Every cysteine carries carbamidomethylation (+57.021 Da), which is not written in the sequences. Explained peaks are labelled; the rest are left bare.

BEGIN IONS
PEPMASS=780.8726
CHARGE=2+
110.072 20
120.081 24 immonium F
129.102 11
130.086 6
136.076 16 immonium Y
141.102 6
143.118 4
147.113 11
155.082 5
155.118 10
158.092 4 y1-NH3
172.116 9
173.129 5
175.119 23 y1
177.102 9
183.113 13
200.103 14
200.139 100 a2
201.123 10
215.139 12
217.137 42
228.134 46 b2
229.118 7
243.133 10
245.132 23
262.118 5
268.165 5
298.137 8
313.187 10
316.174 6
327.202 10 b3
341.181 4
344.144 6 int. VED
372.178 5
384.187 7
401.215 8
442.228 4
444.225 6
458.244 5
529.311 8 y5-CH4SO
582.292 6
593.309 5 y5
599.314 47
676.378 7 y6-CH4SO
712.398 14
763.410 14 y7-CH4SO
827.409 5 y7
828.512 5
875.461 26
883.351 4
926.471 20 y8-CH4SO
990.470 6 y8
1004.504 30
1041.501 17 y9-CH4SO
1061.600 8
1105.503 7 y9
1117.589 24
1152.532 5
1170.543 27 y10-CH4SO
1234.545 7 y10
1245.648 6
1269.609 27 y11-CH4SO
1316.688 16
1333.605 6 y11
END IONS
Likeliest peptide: NIVEDYSFGTLM(+15.99)R (prob. 99%)
Calculated monoisotopic mass: 1559.7290 Da
Bonds covered: 7 of 12
Neutral mass: 1559.731 Da
Residues the ladder does not order: N1-I2, S7-F8, G9-M12

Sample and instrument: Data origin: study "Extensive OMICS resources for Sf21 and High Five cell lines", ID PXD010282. Organisms in this study: Spodoptera frugiperda and Trichoplusia ni. Sample details: strain: Sf21; material: cells; extract: tryptic peptides, high pH reversed-phase prefractionated; method: MaxQuant Andromeda peak list, HCD FTMS. Cleaved with trypsin. Peaks come from MaxQuant's processed lists, in which most multiply charged fragments are given as 1+.